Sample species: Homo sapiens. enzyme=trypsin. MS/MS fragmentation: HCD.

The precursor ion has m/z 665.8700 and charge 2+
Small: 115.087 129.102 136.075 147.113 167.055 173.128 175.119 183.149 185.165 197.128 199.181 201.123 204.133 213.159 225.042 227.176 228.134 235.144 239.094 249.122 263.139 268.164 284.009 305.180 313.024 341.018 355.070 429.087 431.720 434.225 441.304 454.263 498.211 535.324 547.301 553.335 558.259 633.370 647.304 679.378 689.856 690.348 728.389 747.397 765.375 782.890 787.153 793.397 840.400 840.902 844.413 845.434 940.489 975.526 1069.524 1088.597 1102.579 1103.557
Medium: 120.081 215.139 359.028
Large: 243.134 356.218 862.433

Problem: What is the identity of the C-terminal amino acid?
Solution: Lysine, K.

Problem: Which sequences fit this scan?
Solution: IELIPSMLETGK (99%)

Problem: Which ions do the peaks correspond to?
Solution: {"y8+": 862.433, "b2+": 243.134, "b3+": 356.218, "a2+": 215.139, "LI-CO internal": 199.181, "y9+": 975.526, "y10+": 1088.597, "y1-H2O+": 129.102, "y1+": 147.113, "PSMLE internal": 558.259, "y8-H2O+": 844.413, "LI internal": 227.176, "y8++": 431.720, "y5+": 547.301, "y3+": 305.180, "y2+": 204.133, "y4+": 434.225, "y7+": 765.375}

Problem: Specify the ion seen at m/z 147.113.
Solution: m/z 147.113 represents y1+, namely the last residue (K), charge 1+.

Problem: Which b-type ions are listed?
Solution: b2 and b3.

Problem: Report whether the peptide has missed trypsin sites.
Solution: Zero.